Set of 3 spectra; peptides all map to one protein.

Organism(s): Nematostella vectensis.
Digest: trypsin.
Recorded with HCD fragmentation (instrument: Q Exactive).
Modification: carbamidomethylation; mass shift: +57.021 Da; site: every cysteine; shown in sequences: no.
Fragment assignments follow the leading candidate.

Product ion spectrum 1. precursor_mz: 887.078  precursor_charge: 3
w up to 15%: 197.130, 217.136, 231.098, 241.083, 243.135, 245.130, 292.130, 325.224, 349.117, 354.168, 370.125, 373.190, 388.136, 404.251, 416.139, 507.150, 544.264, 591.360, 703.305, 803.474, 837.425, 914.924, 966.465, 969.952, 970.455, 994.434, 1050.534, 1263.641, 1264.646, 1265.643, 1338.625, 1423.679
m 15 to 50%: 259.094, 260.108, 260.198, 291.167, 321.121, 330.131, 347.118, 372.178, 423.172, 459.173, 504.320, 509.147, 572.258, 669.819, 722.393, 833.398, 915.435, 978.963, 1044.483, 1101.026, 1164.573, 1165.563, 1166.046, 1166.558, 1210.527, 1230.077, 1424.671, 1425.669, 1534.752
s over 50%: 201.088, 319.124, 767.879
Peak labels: y2 260.198; y4 504.320; y6 722.393; y7 837.425; y8 966.465; y10 1210.527; y11 1338.625; y11^2 669.819; y13 1534.752; y13^2 767.879; y14^2 833.398; y15^2 914.924; y16^2 978.963; y17^2 1044.483; y18^2 1101.026; y20^2 1230.077; b2 201.088; b3 330.131; b4 459.173; b5 572.258; b6 703.305; y16-H2O^2 969.952; y16-NH3^2 970.455; a5 544.264; internal PV 197.130; internal PF-CO 217.136; internal EE-CO 231.098; internal EE-H2O 241.083; internal EL 243.135; internal PF 245.130; internal EE 259.094; internal MQ 260.108; internal QY 292.130; internal PVK 325.224; internal EEL-H2O 354.168; internal EEE-H2O 370.125; internal EEL 372.178; internal LMQ 373.190; internal EEE 388.136; internal MQY 423.172
Ranked matches:
1) AEEELMQYMPVKDEEDMSPFLK (99%)

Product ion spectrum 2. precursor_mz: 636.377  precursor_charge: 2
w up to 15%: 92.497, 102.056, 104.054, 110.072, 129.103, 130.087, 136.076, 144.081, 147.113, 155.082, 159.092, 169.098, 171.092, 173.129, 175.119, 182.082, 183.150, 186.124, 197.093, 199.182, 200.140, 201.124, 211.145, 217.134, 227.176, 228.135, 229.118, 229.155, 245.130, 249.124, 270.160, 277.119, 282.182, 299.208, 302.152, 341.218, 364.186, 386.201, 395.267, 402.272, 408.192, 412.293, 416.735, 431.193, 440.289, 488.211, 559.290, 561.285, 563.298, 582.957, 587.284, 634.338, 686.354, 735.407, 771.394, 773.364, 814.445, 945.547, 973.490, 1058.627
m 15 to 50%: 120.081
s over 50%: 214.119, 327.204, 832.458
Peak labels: y1 147.113; y4 402.272; y7 735.407; y8 832.458; y8^2 416.735; y9 945.547; y10 1058.627; b2 214.119; b3 327.204; b4 440.289; y1-H2O 129.103; y1-NH3 130.087; y2-NH3 229.155; y8-H2O 814.445; b2-NH3 197.093; a2 186.124; a3 299.208; a4 412.293; internal PG 155.082; internal IP-CO 183.150; internal II-CO 199.182; internal NI-CO 200.140; internal IP 211.145; internal II 227.176; internal NI 228.135; internal FE-CO 249.124; internal FE 277.119; internal PGF 302.152; internal NII 341.218; internal PGFE 431.193; internal PGFEGV 587.284; E immonium 102.056; F immonium 120.081
Ranked matches:
1) VNIIPGFEGVVK (99%)

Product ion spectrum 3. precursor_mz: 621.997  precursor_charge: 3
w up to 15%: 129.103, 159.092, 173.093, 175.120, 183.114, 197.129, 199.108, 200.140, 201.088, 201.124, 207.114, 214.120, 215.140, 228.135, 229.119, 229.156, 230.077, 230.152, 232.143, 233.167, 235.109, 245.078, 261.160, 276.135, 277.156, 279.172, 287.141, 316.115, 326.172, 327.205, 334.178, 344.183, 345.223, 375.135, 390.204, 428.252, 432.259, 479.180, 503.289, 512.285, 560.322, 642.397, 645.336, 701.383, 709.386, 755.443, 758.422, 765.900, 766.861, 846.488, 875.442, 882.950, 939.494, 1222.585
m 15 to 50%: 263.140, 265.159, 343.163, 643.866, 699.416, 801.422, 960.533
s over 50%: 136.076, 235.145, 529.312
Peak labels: y1 175.120; y2 232.143; y3 345.223; y4 432.259; y5 529.312; y5^2 265.159; y6 642.397; y7 699.416; y8 846.488; y9 960.533; y12^2 643.866; y13^2 701.383; y14^2 765.900; y15^2 801.422; y16^2 882.950; b2 263.140; b3 334.178; b11 1222.585; y5-NH3 512.285; a2 235.145; internal AE-CO 173.093; internal SI-H2O 183.114; internal PT 199.108; internal AE 201.088; internal SI 201.124; internal YA-CO 207.114; internal TK 230.152; internal YA 235.109; internal ED 245.078; internal AED 316.115; internal PTK 327.205; internal YAED 479.180; internal PTKNFG 645.336; Y immonium 136.076
Ranked matches:
1) VYAEDPTKNFGLPSIGR (99%)

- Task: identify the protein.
  Propionyl-CoA carboxylase alpha chain, mitochondrial (NEMVEDRAFT_v1g171935, A7SLP5).

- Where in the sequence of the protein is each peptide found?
  VNIIPGFEGVVK (175-186), VYAEDPTKNFGLPSIGR (375-391), AEEELMQYMPVKDEEDMSPFLK (619-640).

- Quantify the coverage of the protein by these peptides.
  7% of the protein: 51 of 710 residues.